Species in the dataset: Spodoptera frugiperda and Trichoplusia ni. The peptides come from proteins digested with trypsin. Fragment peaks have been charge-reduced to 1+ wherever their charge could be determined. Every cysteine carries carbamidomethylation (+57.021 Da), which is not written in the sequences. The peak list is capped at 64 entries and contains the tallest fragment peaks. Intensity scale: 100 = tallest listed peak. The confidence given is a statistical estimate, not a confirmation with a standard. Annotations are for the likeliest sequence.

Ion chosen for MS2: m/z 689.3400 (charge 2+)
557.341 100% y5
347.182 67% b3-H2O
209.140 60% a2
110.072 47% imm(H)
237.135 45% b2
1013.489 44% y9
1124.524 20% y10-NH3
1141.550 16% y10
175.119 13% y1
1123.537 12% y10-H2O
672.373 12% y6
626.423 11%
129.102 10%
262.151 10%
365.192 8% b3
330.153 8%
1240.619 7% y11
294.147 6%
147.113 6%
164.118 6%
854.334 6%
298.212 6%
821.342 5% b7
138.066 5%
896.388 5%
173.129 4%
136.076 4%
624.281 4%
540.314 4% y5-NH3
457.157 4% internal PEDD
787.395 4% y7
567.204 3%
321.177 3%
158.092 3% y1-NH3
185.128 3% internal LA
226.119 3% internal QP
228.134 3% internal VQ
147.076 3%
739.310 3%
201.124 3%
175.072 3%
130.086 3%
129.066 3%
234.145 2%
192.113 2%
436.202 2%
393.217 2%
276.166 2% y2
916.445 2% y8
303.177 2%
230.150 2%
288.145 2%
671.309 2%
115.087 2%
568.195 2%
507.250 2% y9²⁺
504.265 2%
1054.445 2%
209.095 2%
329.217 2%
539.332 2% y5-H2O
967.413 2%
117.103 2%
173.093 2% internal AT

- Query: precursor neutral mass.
  Applying (m/z − 1.00728) × 2 yields 1376.665 Da.

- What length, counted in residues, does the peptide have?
  Residue count: 12.

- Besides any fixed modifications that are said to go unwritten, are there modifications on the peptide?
  No reportable modification.

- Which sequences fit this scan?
  HVQPEDDPLATR
ID confidence: 0.99
Alternative assignments: -